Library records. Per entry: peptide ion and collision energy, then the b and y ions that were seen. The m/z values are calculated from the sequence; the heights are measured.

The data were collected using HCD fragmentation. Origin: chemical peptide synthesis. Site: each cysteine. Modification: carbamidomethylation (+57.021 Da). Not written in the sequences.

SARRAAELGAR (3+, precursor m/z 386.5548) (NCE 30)
158.092   210 <b3++>
159.076   80 <b2+>
175.119   480 <y1+>
208.634   100 <y4++>
236.143   260 <b4++>
246.156   40 <y2+>
271.662   60 <b5++>
303.178   999 <y3+>
307.180   50 <b6++>
371.701   430 <b7++>
416.262   899 <y4+>
422.243   140 <y8++>
428.243   90 <b8++>
456.754   519 <b9++>
492.273   619 <b10++>
545.304   370 <y5+>
616.341   200 <y6+>
687.378   120 <y7+>

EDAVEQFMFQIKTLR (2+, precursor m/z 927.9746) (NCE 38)
175.119   330 <y1+>
245.077   829 <b2+>
288.203   110 <y2+>
316.114   999 <b3+>
389.251   280 <y3+>
415.182   180 <b4+>
453.282   40 <y7++>
517.346   390 <y4+>
518.802   30 <y8++>
544.225   60 <b5+>
592.336   20 <y9++>
630.430   280 <y5+>
672.284   20 <b6+>
758.488   310 <y6+>
819.352   30 <b7+>
905.557   589 <y7+>
1036.597   699 <y8+>
1183.666   679 <y9+>
1311.724   470 <y10+>
1440.767   500 <y11+>
1539.835   50 <y12+>

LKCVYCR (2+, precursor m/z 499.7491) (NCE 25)
175.119   20 <y1+>
242.186   210 <b2+>
335.150   20 <y2+>
379.160   30 <y5++>
402.217   90 <b3+>
443.207   320 <y6++>
498.213   120 <y3+>
501.285   20 <b4+>
597.281   170 <y4+>
757.312   999 <y5+>
885.407   20 <y6+>

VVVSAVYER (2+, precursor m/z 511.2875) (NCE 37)
175.119   220 <y1+>
199.144   599 <b2+>
298.213   30 <b3+>
304.162   30 <y2+>
467.225   120 <y3+>
566.293   160 <y4+>
637.330   230 <y5+>
724.362   779 <y6+>
823.431   999 <y7+>
922.499   90 <y8+>

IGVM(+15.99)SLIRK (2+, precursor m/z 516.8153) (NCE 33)
147.113   200 <y1+>
171.113   340 <b2+>
270.181   230 <b3+>
303.214   200 <y2+>
308.711   10 <y5++>
382.228   460 <y6++>
416.298   200 <y3+>
417.217   70 <b4+>
431.763   370 <y7++>
443.763   40 <b8++>
460.273   789 <y8++>
504.249   20 <b5+>
529.382   210 <y4+>
616.414   999 <y5+>
763.449   819 <y6+>
862.518   130 <y7+>
886.518   30 <b8+>
919.539   669 <y8+>

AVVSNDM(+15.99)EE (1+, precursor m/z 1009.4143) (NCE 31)
171.113   669 <b2+>
270.181   500 <b3+>
357.213   270 <b4+>
424.138   999 <y3+>
539.165   270 <y4+>
586.283   460 <b6+>
653.208   290 <y5+>
740.240   480 <y6+>
839.309   320 <y7+>

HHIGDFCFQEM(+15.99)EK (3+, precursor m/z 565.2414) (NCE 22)
147.113   40 <y1+>
275.125   80 <b2+>
276.155   20 <y2+>
280.632   90 <b5++>
340.650   70 <y5++>
354.167   200 <b6++>
388.209   50 <b3+>
414.184   340 <y6++>
423.191   130 <y3+>
434.182   979 <b7++>
445.231   20 <b4+>
494.199   270 <y7++>
507.716   210 <b8++>
552.233   500 <y4+>
560.258   260 <b5+>
567.733   130 <y8++>
571.745   370 <b9++>
636.267   160 <b10++>
680.292   659 <y5+>
707.326   500 <b6+>
709.784   90 <b11++>
710.300   70 <y11++>
774.306   90 <b12++>
827.360   999 <y6+>
867.357   440 <b7+>
987.391   170 <y7+>
1014.425   110 <b8+>

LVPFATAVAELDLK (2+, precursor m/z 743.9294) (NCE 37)
147.113   480 <y1+>
213.160   240 <b2+>
260.197   709 <y2+>
310.213   40 <b3+>
375.224   400 <y3+>
617.350   370 <y5+>
637.853   60 <y12++>
688.388   799 <y6+>
787.456   529 <y7+>
858.493   509 <y8+>
959.541   659 <y9+>
1030.578   999 <y10+>
1177.646   380 <y11+>
1274.699   220 <y12+>

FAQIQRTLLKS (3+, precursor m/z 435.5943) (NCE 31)
106.050   310 <y1+>
219.113   719 <b2+>
234.145   999 <y2+>
347.171   190 <b3+>
347.229   210 <y3+>
359.235   80 <y6++>
423.264   150 <y7++>
460.313   30 <y4+>
479.806   500 <y8++>
543.835   709 <y9++>
561.361   40 <y5+>
579.354   919 <y10++>
717.462   90 <y6+>
845.520   320 <y7+>
958.604   220 <y8+>
1071.631   30 <b9+>

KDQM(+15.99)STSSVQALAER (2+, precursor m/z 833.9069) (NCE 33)
175.119   698 <y1+>
244.129   396 <b2+>
304.162   190 <y2+>
372.188   254 <b3+>
375.199   523 <y3+>
488.283   270 <y4+>
519.223   95 <b4+>
554.751   32 <b10++>
559.320   428 <y5+>
590.269   63 <b11++>
606.255   79 <b5+>
687.378   571 <y6+>
707.303   32 <b6+>
712.346   63 <y13++>
786.447   333 <y7+>
794.335   32 <b7+>
873.479   571 <y8+>
881.367   48 <b8+>
960.511   840 <y9+>
980.435   48 <b9+>
1061.559   634 <y10+>
1108.494   32 <b10+>
1148.591   999 <y11+>
1179.531   32 <b11+>
1295.626   143 <y12+>
1423.685   32 <y13+>
1538.712   48 <y14+>

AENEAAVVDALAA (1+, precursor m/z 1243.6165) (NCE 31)
201.087   150 <b2+>
315.130   749 <b3+>
444.173   390 <b4+>
515.210   490 <b5+>
586.247   999 <b6+>
685.315   799 <b7+>
784.384   190 <b8+>
899.411   230 <b9+>
970.448   270 <b10+>

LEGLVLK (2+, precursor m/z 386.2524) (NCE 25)
147.113   80 <y1+>
243.134   280 <b2+>
260.197   190 <y2+>
300.155   70 <b3+>
359.265   70 <y3+>
413.239   20 <b4+>
472.349   20 <y4+>
512.308   30 <b5+>
529.371   999 <y5+>
658.413   729 <y6+>

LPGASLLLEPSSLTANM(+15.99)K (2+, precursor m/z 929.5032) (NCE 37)
147.113   112 <y1+>
211.144   225 <b2+>
268.166   412 <b3+>
294.148   350 <y2+>
339.203   387 <b4+>
408.191   137 <y3+>
426.235   999 <b5+>
479.228   387 <y4+>
539.319   924 <b6+>
580.276   387 <y5+>
652.403   425 <b7+>
693.360   100 <y6+>
765.487   100 <b8+>
780.392   100 <y7+>
867.424   50 <y8+>
894.529   162 <b9+>
964.477   587 <y9+>
1093.519   137 <y10+>
1165.646   25 <b12+>
1206.604   150 <y11+>
1319.688   62 <y12+>
1519.804   25 <y14+>

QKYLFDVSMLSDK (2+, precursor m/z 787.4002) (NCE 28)
147.113   60 <y1+>
257.161   60 <b2+>
262.140   45 <y2+>
349.172   149 <y3+>
420.224   149 <b3+>
462.256   89 <y4+>
533.308   45 <b4+>
593.296   60 <y5+>
680.328   194 <y6+>
723.371   119 <y12++>
779.397   999 <y7+>
795.404   15 <b6+>
894.424   328 <y8+>
1041.492   492 <y9+>
1154.576   313 <y10+>
1317.640   537 <y11+>